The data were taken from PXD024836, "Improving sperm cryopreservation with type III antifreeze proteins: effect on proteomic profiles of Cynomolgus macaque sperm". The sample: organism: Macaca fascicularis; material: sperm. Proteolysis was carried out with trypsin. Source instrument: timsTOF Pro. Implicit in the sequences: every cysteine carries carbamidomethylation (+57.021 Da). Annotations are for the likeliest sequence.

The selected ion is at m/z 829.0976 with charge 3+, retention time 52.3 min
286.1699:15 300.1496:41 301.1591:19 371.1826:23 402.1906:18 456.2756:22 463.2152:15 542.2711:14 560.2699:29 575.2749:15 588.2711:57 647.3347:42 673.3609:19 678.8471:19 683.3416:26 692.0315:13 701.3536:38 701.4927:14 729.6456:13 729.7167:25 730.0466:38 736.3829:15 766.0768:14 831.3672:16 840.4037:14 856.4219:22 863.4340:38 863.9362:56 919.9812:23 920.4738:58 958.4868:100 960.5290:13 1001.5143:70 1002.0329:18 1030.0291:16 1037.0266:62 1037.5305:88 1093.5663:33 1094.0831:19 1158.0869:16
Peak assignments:
y14^2: 863.4340
y15^2 +L: 919.9812
y16^2 +Y: 1001.5143
y17^2 +A: 1037.0266
y18^2 +L: 1093.5663
y19^2 +E: 1158.0869
b3 +GIE: 300.1496
b6 +LAY: 647.3347
y14^2 isotope: 863.9362
y17^2 isotope: 1037.5305
Best candidate: GIELAYLEQLHGQHEAWLLHK
Assignment confidence: 65%
Close rivals: GIELAYLEQLHGQHEAWLIHK (25%)
Neutral mass: 2484.271 Da